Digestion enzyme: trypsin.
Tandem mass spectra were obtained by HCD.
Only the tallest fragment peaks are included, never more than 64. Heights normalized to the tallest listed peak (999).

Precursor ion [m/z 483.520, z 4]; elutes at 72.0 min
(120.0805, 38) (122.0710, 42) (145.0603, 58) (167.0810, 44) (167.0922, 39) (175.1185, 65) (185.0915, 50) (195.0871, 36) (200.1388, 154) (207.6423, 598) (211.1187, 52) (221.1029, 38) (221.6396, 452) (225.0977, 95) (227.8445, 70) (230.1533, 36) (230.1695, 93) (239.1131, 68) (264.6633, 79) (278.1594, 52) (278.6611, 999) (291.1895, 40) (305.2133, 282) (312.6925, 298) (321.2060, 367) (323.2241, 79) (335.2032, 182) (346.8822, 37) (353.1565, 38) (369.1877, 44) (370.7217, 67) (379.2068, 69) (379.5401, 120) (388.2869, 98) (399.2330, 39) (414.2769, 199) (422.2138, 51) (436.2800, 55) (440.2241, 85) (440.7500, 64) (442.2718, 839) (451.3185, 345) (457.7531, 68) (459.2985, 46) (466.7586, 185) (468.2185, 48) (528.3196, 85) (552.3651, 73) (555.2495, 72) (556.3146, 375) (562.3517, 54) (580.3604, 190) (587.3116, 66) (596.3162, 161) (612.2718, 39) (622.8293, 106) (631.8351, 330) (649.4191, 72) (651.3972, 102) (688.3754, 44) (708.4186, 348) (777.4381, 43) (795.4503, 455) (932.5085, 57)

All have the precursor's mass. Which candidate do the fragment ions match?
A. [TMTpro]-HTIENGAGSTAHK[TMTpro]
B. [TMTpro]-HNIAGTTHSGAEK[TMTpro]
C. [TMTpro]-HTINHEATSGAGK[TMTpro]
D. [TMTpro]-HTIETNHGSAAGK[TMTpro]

Option B.

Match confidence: confident
Fragment assignments: y1 = 451.3185 | y2 = 580.3604 | y3 = 651.3972 | y4 = 708.4186 | y5 = 795.4503 | y6 = 932.5085 | y6(2+) = 466.7586 | y9(2+) = 596.3162 | y10(2+) = 631.8351 | y11(2+) = 688.3754 | b1 = 442.2718 | b1(2+) = 221.6396 | b2 = 556.3146 | b2(2+) = 278.6611 | b3(2+) = 335.2032 | b4(2+) = 370.7217 | b5(2+) = 399.2330 | b8(3+) = 379.5401 | y2-H2O = 562.3517 | y5-H2O = 777.4381 | y6-H2O(2+) = 457.7531 | y9-H2O(2+) = 587.3116 | y10-H2O(2+) = 622.8293 | b6-H2O(2+) = 440.7500 | a1 = 414.2769 | a2 = 528.3196 | int SG = 145.0603 | int TH-CO = 211.1187 | int TH-H2O = 221.1029 | int HS = 225.0977 | int TH = 239.1131 | int HSGA = 353.1565 | tag ion = 305.2133